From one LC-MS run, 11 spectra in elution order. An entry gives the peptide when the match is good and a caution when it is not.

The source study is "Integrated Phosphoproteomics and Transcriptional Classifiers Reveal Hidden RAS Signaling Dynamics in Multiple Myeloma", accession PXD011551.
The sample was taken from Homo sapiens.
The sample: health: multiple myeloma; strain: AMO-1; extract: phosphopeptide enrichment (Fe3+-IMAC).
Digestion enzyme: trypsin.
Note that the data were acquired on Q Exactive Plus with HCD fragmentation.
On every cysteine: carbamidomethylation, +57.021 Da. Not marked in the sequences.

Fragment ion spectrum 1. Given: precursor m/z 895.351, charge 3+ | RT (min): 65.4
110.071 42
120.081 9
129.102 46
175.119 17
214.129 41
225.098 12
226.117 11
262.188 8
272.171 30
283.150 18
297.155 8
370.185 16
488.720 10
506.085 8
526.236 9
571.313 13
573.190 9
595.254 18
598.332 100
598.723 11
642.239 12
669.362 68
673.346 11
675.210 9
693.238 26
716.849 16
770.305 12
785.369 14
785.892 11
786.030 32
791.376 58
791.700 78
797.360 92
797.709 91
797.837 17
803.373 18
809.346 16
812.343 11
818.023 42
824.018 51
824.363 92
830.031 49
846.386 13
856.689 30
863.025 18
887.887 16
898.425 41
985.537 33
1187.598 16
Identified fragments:
ion	m/z
imm H	110.071
y1+	175.119
b2+	214.129
y2+	272.171
b3-H3PO4+	283.150
APQ internal	297.155
b4-H3PO4+	370.185
y5+	598.332
y6+	669.362
y13++	673.346
y14++	716.849
y15++	785.369
y17++	898.425
y9+	985.537
y11+	1187.598
Assignment: RGS[+79.9663]SS[+79.9663]SS[+79.9663]PEHSASSDSTKAPQTPR
Match confidence: 45%
Could also be: RGSS[+79.9663]S[+79.9663]SS[+79.9663]PEHSASSDSTKAPQTPR 20%; RGS[+79.9663]S[+79.9663]SSS[+79.9663]PEHSASSDSTKAPQTPR 15%; RGS[+79.9663]SS[+79.9663]S[+79.9663]SPEHSASSDSTKAPQTPR 10%
The fragments leave the site open.
Source protein: Ubiquitin carboxyl-terminal hydrolase 36 (USP36, Q9P275) | Species: Homo sapiens

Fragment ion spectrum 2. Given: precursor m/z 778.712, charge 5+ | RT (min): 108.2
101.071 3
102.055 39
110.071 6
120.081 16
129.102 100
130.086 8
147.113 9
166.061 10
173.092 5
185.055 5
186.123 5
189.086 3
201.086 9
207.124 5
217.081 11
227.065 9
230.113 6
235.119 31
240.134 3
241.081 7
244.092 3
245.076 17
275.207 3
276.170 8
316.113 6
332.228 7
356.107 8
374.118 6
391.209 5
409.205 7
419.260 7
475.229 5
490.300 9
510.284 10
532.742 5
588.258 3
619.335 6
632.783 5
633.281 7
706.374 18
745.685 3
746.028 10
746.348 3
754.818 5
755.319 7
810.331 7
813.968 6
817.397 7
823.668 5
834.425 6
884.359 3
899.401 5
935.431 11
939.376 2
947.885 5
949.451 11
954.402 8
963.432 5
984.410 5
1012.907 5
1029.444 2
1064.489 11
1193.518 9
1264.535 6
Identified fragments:
ion	m/z
imm Q	101.071
imm E	102.055
imm H	110.071
imm F	120.081
y1-H2O+	129.102
y1-NH3+	130.086
y1+	147.113
y2+	275.207
b2+	276.170
DEA internal	316.113
y3+	332.228
EDE-H2O internal	356.107
EDE internal	374.118
y8-NH3++	409.205
y4+	419.260
y9++	475.229
y5+	490.300
b4+	510.284
y10++	532.742
y11-H2O++	588.258
y6+	619.335
y12++	632.783
y12++ M+1	633.281
y7+	706.374
y14++	754.818
y14++ M+1	755.319
y15-H2O++	810.331
y8-NH3+	817.397
y8+	834.425
b15++	939.376
b16-H3PO4++	947.885
y9+	949.451
y10+	1064.489
y11+	1193.518
Assignment: FKPHPSNM[+15.9949]MS[+79.9663]KLS[+79.9663]SEDEEEDEAEDDQSEASGKK selected as M+2
Match confidence: 15%
Could also be: FKPHPS[+79.9663]NMM[+15.9949]S[+79.9663]KLSSEDEEEDEAEDDQSEASGKK selected as M+2 15%; FKPHPS[+79.9663]NM[+15.9949]MSKLS[+79.9663]SEDEEEDEAEDDQSEASGKK selected as M+2 15%; FKPHPSNM[+15.9949]MSKLS[+79.9663]S[+79.9663]EDEEEDEAEDDQSEASGKK selected as M+2 15%
The fragments leave the site open.

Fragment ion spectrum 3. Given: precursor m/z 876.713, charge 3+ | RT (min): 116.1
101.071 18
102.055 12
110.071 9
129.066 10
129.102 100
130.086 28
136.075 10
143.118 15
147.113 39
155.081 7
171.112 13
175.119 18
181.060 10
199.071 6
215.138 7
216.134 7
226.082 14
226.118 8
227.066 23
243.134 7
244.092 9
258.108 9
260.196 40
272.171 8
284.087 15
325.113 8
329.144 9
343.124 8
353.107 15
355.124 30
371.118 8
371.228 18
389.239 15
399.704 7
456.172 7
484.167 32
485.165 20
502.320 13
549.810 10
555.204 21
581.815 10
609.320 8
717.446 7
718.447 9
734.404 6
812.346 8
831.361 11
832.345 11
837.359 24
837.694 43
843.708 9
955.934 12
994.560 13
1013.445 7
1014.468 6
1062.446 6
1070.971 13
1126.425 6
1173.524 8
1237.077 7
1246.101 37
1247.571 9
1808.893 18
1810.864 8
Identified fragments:
ion	m/z
imm Q	101.071
imm E	102.055
y1-H2O+	129.102
y1-NH3+	130.086
imm Y	136.075
y1+	147.113
y2+	260.196
y5+	609.320
b15-H3PO4++	832.345
precursor-H3PO4+++	843.708
y8+	994.560
Assignment: S[+79.9663]DQEAKPS[+79.9663]TEDLGDKKEGEYIK selected as M+1
Match confidence: 35%
Could also be: S[+79.9663]DQEAKPST[+79.9663]EDLGDKKEGEYIK selected as M+1 15%; SDQEAKPS[+79.9663]T[+79.9663]EDLGDKKEGEYIK selected as M+1 10%
The fragments leave the site open.

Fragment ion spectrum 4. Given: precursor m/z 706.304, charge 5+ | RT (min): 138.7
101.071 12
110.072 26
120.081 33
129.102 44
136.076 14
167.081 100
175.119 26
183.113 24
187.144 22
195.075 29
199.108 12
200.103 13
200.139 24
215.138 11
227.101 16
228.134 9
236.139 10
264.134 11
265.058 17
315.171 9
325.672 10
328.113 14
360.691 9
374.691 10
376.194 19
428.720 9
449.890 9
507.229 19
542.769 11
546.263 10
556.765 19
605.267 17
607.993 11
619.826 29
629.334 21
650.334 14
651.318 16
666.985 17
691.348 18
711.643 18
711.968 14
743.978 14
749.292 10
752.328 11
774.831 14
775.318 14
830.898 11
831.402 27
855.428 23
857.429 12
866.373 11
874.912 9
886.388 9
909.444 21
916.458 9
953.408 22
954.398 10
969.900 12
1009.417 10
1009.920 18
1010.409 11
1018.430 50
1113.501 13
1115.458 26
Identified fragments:
ion	m/z
a1+	101.071
imm H	110.072
imm F	120.081
y1+	175.119
a2+	200.139
b2+	228.134
y3+	376.194
b9-H3PO4++	507.229
b10-H3PO4++	556.765
y5+	605.267
y19+++	711.643
y6+	752.328
y13++	774.831
y7+	866.373
y8+	953.408
y17++	969.900
y18-H2O++	1009.417
y18-NH3++	1009.920
y18++	1018.430
Assignment: QVQS[+79.9663]RS[+79.9663]PPAVPSPPSSTDHSSHFSNFNDNSR selected as M+1
Match confidence: 60%
Could also be: QVQSRS[+79.9663]PPAVPS[+79.9663]PPSSTDHSSHFSNFNDNSR selected as M+1 20%; QVQS[+79.9663]RSPPAVPS[+79.9663]PPSSTDHSSHFSNFNDNSR selected as M+1 10%
The fragments leave the site open.
Source protein: Probable helicase with zinc finger domain (HELZ, P42694) | Species: Homo sapiens

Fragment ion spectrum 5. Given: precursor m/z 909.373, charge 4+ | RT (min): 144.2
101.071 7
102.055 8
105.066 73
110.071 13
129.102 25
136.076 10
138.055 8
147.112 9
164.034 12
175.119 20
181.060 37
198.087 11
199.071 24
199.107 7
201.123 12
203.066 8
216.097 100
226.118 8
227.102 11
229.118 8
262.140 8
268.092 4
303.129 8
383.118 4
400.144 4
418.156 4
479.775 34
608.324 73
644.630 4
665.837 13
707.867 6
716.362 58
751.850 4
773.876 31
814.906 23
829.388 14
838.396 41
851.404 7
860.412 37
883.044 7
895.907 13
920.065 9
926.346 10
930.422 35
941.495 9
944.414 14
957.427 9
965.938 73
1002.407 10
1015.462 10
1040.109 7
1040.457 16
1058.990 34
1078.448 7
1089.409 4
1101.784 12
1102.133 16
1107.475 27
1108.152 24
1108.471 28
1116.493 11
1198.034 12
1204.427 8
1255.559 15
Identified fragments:
ion	m/z
imm Q	101.071
imm E	102.055
imm H	110.071
imm Y	136.076
y1+	175.119
b2-H2O+	198.087
b2-NH3+	199.071
EP-CO internal	199.107
DL-CO internal	201.123
SD internal	203.066
b2+	216.097
EP internal	227.102
DL internal	229.118
b3+	303.129
b4-H2O+	400.144
b4+	418.156
y9++	479.775
y11++	608.324
y12++	665.837
y13++	716.362
y14++	773.876
y15-H2O++	829.388
y15++	838.396
y16++	895.907
y17-H3PO4++	930.422
y18-H3PO4++	965.938
y20-H3PO4++	1058.990
y21-H3PO4++	1116.493
y22-H3PO4++	1198.034
Assignment: SQSDLDDQHDYDSVAS[+79.9663]DEDTDQEPLRSTGATR selected as M+1
Match confidence: 90%
Could also be: SQSDLDDQ[+0.9840]HDYDSVAS[+79.9663]DEDTDQEPLRSTGATR 5%
Either deamidation, or the instrument picked a heavier isotope.
Elemental formula: C141H218N43O68P | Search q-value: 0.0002 | Source protein: ARF GTPase-activating protein GIT1 (GIT1, Q9Y2X7) | Species: Homo sapiens

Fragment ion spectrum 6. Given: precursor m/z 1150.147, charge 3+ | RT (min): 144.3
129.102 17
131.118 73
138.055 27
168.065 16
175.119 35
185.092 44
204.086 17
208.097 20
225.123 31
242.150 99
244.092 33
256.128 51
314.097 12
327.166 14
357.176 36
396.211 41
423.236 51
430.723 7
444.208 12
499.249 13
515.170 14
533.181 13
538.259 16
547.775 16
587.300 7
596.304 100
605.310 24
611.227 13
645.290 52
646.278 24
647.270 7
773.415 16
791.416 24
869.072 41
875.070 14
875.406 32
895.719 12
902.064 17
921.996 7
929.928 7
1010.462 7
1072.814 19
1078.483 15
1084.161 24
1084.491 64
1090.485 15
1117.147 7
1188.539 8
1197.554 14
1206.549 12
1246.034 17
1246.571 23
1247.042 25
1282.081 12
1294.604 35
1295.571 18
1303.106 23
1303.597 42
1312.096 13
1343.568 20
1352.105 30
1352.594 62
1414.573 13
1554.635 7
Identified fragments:
ion	m/z
y1+	175.119
b2-NH3+	225.123
b2+	242.150
b3+	357.176
y6++	396.211
y3+	423.236
y7-H3PO4++	430.723
b4+	444.208
y8-H3PO4++	499.249
y4+	538.259
y9-H3PO4++	547.775
y10-H3PO4++	596.304
y10++	645.290
y6+	791.416
y16-H3PO4++	929.928
y24-H3PO4++	1352.105
Assignment: LQDSSDPDTGSEEEGSSRLS[+79.9663]PPHS[+79.9663]PRDFTR selected as M+2
Match confidence: 70%
Could also be: LQDSSDPDTGSEEEGS[+79.9663]SRLSPPHS[+79.9663]PRDFTR selected as M+2 10%; LQDSSDPDTGSEEEGSS[+79.9663]RLSPPHS[+79.9663]PRDFTR selected as M+2 5%
The fragments leave the site open.
Source protein: Rho guanine nucleotide exchange factor 2 (ARHGEF2, Q92974) | Species: Homo sapiens

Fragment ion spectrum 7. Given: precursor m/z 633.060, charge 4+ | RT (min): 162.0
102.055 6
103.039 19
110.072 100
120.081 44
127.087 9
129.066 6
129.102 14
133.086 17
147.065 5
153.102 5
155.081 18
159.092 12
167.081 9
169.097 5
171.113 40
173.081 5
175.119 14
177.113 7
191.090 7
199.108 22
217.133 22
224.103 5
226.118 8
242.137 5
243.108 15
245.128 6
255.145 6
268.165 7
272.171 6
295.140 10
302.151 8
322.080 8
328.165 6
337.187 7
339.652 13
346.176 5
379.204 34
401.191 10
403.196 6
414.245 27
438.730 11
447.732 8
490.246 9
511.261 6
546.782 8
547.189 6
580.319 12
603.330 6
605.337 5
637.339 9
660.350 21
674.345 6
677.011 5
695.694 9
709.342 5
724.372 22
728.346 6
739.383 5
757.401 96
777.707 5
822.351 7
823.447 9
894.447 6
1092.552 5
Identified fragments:
ion	m/z
imm H	110.072
imm F	120.081
GP-CO internal	127.087
GP internal	155.081
AP internal	169.097
a2+	171.113
y1+	175.119
b2+	199.108
PF-CO internal	217.133
PF internal	245.128
y2-NH3+	255.145
GPL internal	268.165
y2+	272.171
PFG internal	302.151
b3-H2O+	328.165
b3+	346.176
y7++	379.204
b4+	403.196
y8-H2O++	438.730
y8++	447.732
y4+	490.246
y10++	546.782
y5+	603.330
y6+	660.350
y13++	674.345
y20+++	709.342
y21+++	728.346
y7-H2O+	739.383
y7+	757.401
y8+	894.447
y10+	1092.552
Assignment: TPFGPLS[+79.9663]SRSAPASPTHPGLMSPR selected as M+1
Match confidence: 35%
Could also be: TPFGPLSS[+79.9663]RSAPASPTHPGLMSPR selected as M+1 25%; TPFGPLSSRS[+79.9663]APASPTHPGLMSPR selected as M+1 25%; TPFGPLSSRSAPAS[+79.9663]PTHPGLMSPR selected as M+1 15%
The fragments leave the site open.
Source protein: Forkhead box protein K1 (FOXK1, P85037) | Species: Homo sapiens

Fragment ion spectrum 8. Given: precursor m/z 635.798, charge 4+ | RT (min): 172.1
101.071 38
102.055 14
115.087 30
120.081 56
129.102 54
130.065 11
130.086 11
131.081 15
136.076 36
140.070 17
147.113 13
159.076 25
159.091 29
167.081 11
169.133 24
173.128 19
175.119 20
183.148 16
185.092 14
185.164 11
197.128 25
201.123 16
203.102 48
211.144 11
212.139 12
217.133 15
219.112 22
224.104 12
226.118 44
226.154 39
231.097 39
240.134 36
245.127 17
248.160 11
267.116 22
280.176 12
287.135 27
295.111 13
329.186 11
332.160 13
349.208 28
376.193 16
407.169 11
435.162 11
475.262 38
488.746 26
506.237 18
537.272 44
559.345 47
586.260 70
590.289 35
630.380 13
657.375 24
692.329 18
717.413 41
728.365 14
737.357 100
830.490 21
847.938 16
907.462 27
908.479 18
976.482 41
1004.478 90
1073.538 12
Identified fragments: none made
Assignment: unknown

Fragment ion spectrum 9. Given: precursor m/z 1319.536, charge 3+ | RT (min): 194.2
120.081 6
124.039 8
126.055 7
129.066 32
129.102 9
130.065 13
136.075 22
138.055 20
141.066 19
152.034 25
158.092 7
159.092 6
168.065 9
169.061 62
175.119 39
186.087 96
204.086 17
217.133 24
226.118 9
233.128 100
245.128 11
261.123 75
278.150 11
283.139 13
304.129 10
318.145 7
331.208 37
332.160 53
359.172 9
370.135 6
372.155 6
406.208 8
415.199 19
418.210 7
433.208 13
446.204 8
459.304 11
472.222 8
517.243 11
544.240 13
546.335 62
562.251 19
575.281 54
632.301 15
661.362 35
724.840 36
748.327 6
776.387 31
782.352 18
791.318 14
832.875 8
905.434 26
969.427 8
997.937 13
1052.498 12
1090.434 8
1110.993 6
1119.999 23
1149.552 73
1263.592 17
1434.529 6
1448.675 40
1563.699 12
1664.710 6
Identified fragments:
ion	m/z
imm F	120.081
GA internal	129.066
imm Y	136.075
a2+	158.092
imm W	159.092
b2-NH3+	169.061
y1+	175.119
b2+	186.087
PF-CO internal	217.133
QP internal	226.118
PY-CO internal	233.128
PF internal	245.128
PY internal	261.123
b3+	283.139
y3+	331.208
PYA internal	332.160
NPF internal	359.172
a4+	418.210
PYAT internal	433.208
b4+	446.204
y4+	459.304
b5+	517.243
y5+	546.335
PYATE internal	562.251
y10++	575.281
y11++	632.301
y6+	661.362
y14++	724.840
PYATEW internal	748.327
y7+	776.387
y15++	782.352
y16++	832.875
y8+	905.434
y19++	969.427
y20++	997.937
y9+	1052.498
y22-H2O++	1110.993
y22++	1119.999
y10+	1149.552
y11+	1263.592
y14+	1448.675
y15+	1563.699
Assignment: GQPYATEWS[+79.9663]DDESGNPFGGSETN[+0.9840]GGANPFEDDSKGVR selected as M+1
Match confidence: 90%
Elemental formula: C163H232N45O69P | Source protein: Protein kinase C and casein kinase substrate in neurons protein 1 (PACSIN1, Q9BY11) | Species: Homo sapiens

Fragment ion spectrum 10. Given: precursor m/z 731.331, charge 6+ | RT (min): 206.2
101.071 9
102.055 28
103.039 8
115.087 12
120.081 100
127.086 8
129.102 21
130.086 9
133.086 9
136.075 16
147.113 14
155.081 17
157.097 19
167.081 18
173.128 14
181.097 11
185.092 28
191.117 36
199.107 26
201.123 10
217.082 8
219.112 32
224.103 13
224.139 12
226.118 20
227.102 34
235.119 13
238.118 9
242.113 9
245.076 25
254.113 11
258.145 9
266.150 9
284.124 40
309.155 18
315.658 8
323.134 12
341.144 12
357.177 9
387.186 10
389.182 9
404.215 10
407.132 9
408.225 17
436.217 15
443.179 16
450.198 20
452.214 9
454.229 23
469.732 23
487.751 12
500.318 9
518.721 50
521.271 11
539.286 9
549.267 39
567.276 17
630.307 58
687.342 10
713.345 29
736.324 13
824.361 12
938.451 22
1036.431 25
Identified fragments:
ion	m/z
imm Q	101.071
imm E	102.055
imm F	120.081
y1-H2O+	129.102
y1-NH3+	130.086
y1+	147.113
a2+	191.117
b2+	219.112
GPS-H2O internal	224.103
AGP internal	226.118
GPS internal	242.113
y2-H2O+	258.145
PEG internal	284.124
y5++	315.658
y6-H3PO4++	357.177
y3-NH3+	387.186
b4-H3PO4+	389.182
y3+	404.215
PQT[+79.9663] internal	407.132
PTED internal	443.179
y8-H3PO4++	469.732
y8++	518.721
PEGPSV internal	567.276
y5+	630.307
y6-H3PO4+	713.345
y8-H3PO4+	938.451
y8+	1036.431
Assignment: FATS[+79.9663]LPHFPGCAGPTEDELSLPEGPSVPSSSLPQT[+79.9663]PEQEK selected as M+2
Match confidence: 20%
Could also be: FATSLPHFPGCAGPTEDELSLPEGPS[+79.9663]VPSSSLPQT[+79.9663]PEQEK selected as M+2 10%; FAT[+79.9663]SLPHFPGCAGPTEDELSLPEGPSVPSSSLPQT[+79.9663]PEQEK selected as M+2 10%; FATSLPHFPGCAGPTEDELS[+79.9663]LPEGPSVPSSSLPQT[+79.9663]PEQEK selected as M+2 5%
The fragments leave the site open.

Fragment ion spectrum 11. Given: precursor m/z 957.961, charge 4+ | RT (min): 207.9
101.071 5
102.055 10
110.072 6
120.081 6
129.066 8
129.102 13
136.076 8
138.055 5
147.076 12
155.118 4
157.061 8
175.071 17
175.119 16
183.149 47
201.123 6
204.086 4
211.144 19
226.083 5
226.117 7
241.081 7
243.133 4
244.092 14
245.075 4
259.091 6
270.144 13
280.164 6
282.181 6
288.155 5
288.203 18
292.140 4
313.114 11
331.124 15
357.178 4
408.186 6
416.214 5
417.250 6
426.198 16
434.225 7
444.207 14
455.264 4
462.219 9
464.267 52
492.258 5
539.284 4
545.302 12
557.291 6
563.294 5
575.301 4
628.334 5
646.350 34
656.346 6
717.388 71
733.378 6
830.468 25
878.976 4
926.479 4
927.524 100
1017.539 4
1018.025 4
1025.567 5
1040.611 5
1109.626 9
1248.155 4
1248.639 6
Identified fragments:
ion	m/z
imm Q	101.071
imm E	102.055
imm H	110.072
a2+	147.076
b2-H2O+	157.061
b2+	175.071
y1+	175.119
LP-CO internal	183.149
SL internal	201.123
LP internal	211.144
EL internal	243.133
b3-H2O+	244.092
SSL-H2O internal	270.144
PIA internal	282.181
SSL internal	288.155
y2+	288.203
PGH internal	292.140
b4-H2O+	331.124
y3+	417.250
a5+	434.225
b5-H2O+	444.207
y8-H2O++	455.264
b5+	462.219
y8++	464.267
PGHIS internal	492.258
y4+	545.302
b6-H2O+	557.291
b6+	575.301
b7-H2O+	628.334
y6+	717.388
b8+	733.378
y7+	830.468
y8+	927.524
y9+	1040.611
y10-H3PO4+	1109.626
Assignment: SSSSLLASPGHISVKEPT[+79.9663]PSIAS[+79.9663]DIS[+79.9663]LPIATQELR
Match confidence: 15%
Could also be: SSSSLLASPGHISVKEPT[+79.9663]PS[+79.9663]IASDIS[+79.9663]LPIATQELR 15%; SSSSLLASPGHIS[+79.9663]VKEPT[+79.9663]PS[+79.9663]IASDISLPIATQELR 10%; SSSSLLAS[+79.9663]PGHISVKEPT[+79.9663]PS[+79.9663]IASDISLPIATQELR 10%
The fragments leave the site open.